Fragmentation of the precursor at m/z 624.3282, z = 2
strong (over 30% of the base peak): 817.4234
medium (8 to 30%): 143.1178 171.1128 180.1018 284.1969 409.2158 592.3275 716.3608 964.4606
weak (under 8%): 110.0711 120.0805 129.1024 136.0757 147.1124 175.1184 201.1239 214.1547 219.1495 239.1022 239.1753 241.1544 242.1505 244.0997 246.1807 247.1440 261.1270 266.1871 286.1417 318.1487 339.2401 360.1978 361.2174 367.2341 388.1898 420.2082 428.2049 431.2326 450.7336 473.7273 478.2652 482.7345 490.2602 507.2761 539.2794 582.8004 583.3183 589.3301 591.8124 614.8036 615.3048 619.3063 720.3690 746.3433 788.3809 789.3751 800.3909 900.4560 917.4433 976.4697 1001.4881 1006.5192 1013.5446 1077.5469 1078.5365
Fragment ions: [(175.1184, "y1"), (361.2174, "y3"), (490.2602, "y4"), (589.3301, "y5"), (720.3690, "y6"), (817.4234, "y7"), (409.2158, "y7(2+)"), (964.4606, "y8"), (482.7345, "y8(2+)"), (1077.5469, "y9"), (539.2794, "y9(2+)"), (171.1128, "b2"), (284.1969, "b3"), (431.2326, "b4"), (800.3909, "y7-NH3"), (900.4560, "y8-CH4SO"), (450.7336, "y8-CH4SO(2+)"), (473.7273, "y8-H2O(2+)"), (1013.5446, "y9-CH4SO"), (507.2761, "y9-CH4SO(2+)"), (266.1871, "b3-H2O"), (367.2341, "b4-CH4SO"), (143.1178, "a2"), (592.3275, "p-CH4SO(2+)"), (261.1270, "int. LM(ox)"), (360.1978, "int. VLM(ox)")]
Hits:
1. AVLM(ox)PMVESVR [99%]
Modifications: oxidation on M4 | Formula: C53H94N14O16S2 | Calculated monoisotopic mass: 1246.6414 Da | Mass error: +0.4 ppm | Share of listed intensity explained: 70% | Bonds covered: 8 of 10 | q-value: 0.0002 | Observed mass: 1246.642 Da

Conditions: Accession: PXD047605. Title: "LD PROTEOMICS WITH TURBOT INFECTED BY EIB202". Sample from Scophthalmus maximus. The peptides result from digestion with trypsin. Spectra were recorded on Q Exactive HF using HCD fragmentation.